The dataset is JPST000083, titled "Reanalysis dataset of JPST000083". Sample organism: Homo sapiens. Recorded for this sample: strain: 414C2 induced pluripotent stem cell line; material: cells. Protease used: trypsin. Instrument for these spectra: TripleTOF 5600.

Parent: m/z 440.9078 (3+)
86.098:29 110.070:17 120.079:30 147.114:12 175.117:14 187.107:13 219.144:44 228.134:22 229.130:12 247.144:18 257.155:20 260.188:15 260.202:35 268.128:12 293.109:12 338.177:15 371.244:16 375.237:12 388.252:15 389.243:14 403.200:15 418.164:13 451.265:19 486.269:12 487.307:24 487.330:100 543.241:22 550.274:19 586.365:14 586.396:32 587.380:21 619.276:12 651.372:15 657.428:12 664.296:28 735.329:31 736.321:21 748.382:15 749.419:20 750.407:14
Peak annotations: 147.114 -> y1 +K, 260.202 -> y2 +L, 388.252 -> y3 +Q, 487.330 -> y4 +V, 586.396 -> y5 +V, 657.428 -> y6 +A, 247.144 -> b2 +FV, 664.296 -> b6, 735.329 -> b7 +A, 229.130 -> b2-H2O, 228.134 -> int(VQ), 86.098 -> imm. L/I, 120.079 -> imm. F
Best match: FVTDSNAVVQLK
Conf.: 0.99
Modifications: none | Formula: C59H97N15O19 | Explained intensity: 45% | Bonds covered: 7 of 11 | Species: Homo sapiens | Observed mass: 1319.702 Da | Order not shown by the fragments: F1-V2, T3-N6